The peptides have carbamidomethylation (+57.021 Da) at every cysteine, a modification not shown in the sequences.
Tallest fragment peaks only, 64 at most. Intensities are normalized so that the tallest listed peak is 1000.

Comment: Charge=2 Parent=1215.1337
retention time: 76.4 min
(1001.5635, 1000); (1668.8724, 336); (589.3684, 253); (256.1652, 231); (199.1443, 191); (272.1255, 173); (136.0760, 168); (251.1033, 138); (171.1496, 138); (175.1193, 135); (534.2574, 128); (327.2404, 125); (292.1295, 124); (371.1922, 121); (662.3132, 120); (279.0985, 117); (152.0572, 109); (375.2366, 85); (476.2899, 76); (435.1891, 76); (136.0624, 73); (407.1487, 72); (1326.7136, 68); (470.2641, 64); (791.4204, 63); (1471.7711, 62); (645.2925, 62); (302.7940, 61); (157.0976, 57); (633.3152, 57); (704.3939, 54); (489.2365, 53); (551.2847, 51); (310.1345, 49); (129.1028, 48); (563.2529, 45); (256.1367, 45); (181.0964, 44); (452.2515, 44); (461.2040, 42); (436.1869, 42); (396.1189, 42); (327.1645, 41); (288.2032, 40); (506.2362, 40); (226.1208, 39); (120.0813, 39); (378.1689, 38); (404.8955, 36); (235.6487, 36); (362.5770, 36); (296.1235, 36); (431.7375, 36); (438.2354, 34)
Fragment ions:
129.1028 VG-CO internal
136.0760 imm. Y
157.0976 VG internal
171.1496 a2
175.1193 y1
199.1443 b2
226.1208 QP internal
251.1033 DY-CO internal
256.1652 b3
272.1255 GVD internal
279.0985 DY internal
288.2032 y2
292.1295 YQ internal
327.1645 QPT internal
371.1922 VGVD internal
375.2366 y3
378.1689 VDY internal
435.1891 GVDY internal
452.2515 b5-H2O
470.2641 b5
476.2899 y4
589.3684 y5
633.3152 b6
704.3939 y6
791.4204 y7
1001.5635 y9
1326.7136 y12
1668.8724 y16
Peptide: VVGVDYQPTGSLPDPLSDLTSLR
ID confidence: high, 99%
Could also be: none close
Modified residues: none | Chemical formula: C107H173N27O37 | Calculated monoisotopic mass: 2428.2486 Da | Share of listed intensity explained: 72% | Backbone bonds with an ion: 14 of 22 | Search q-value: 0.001 | Peptide ends: one end was not made by the enzyme

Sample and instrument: Enzyme used for proteolysis: trypsin. MS/MS acquired on Q Exactive HF.